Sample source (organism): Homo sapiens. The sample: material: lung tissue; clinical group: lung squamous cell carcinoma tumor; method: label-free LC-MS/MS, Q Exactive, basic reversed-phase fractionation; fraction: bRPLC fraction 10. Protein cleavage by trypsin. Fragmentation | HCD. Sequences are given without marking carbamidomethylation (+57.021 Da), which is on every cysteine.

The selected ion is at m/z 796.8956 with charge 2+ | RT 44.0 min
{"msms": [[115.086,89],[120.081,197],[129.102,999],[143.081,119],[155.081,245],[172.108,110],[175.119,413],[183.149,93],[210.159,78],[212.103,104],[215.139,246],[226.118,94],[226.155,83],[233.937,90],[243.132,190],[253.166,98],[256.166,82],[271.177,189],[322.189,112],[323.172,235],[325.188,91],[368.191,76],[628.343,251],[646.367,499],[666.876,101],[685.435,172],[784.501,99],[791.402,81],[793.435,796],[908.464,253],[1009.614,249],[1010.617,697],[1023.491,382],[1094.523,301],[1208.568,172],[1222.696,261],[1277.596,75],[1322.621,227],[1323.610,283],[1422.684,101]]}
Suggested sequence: [+43.0058]-KVNNADDFPNLFR
ID confidence: very high
Other possibilities: none close
Modifications: carbamylation on the N-terminus | Elemental formula: C70H105N21O22 | Protein match: Acetyl-CoA carboxylase 1 (ACACA, Q13085) | Precursor neutral mass: 1591.777 Da
Annotation: 120.081 immonium F, 172.108 b1, 175.119 y1, 212.103 internal PN, 253.166 b2-H2O, 271.177 b2, 322.189 y2, 325.188 internal PNL, 368.191 b3-NH3, 646.367 y5, 793.435 y6, 908.464 y7, 1023.491 y8, 1094.523 y9, 1208.568 y10, 1322.621 y11